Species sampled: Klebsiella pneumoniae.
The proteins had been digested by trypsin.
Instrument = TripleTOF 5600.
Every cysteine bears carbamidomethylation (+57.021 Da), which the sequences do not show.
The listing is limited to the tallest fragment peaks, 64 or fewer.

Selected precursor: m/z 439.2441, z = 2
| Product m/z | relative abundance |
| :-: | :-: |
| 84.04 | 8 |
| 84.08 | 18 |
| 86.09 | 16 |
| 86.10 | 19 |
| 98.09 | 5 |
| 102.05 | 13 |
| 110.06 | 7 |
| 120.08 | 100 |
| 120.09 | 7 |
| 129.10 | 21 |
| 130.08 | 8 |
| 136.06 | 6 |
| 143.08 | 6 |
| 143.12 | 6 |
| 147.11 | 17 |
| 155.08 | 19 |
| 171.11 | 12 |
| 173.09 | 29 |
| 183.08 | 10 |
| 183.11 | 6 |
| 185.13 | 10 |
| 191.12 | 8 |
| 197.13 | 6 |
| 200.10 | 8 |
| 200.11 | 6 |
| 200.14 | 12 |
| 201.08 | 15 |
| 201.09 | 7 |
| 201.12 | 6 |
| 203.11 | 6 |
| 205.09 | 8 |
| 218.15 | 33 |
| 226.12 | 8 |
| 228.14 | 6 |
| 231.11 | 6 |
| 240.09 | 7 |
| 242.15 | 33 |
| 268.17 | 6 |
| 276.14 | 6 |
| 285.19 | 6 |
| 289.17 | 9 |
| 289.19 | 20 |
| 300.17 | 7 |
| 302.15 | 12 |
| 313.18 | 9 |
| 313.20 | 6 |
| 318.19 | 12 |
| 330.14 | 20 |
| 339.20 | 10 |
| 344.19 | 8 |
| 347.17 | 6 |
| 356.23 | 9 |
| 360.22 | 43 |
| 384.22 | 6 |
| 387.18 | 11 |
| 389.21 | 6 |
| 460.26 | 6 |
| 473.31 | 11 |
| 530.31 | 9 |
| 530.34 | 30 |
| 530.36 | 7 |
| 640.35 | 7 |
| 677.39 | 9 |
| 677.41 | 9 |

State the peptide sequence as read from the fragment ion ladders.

The precursor ion (m/z 439.2441, charge 2+) has a neutral mass of 876.474 Da.

Starting from water plus a proton (19.018), the y series reads from the C-terminus:
y1 147.11: +128.09 = K
y2 218.15: +71.04 = A
y3 289.19: +71.04 = A
y4 360.22: +71.03 = A
y5 473.31: +113.09 = L/I
y6 530.34: +57.03 = G
y7 677.39: +147.05 = F
Intact peptide (MH+) less the final y ion: 200.09 = a gap consistent with A + E

That gives [200.09]FGLAAAK; these steps do not settle the rest. Each L may be isoleucine.

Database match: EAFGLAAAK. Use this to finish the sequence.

200.09 = EA (calculated 200.080)
The whole peptide comes to 876.471 Da, against 876.474 measured.

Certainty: 99%
Fragment annotation: 84.08 [imm(K-NH3)], 120.08 [imm(F)], 143.08 [AA internal], 143.12 [GL-CO internal], 147.11 [y1], 171.11 [GL internal], 173.09 [a2], 183.08 [b2-H2O], 185.13 [LA internal], 200.14 [y2-H2O], 201.12 [y2-NH3], 218.15 [y2], 289.19 [y3], 313.18 [GLAA internal], 330.14 [b3-H2O], 339.20 [y7^2], 360.22 [y4], 473.31 [y5], 530.34 [y6], 677.39 [y7]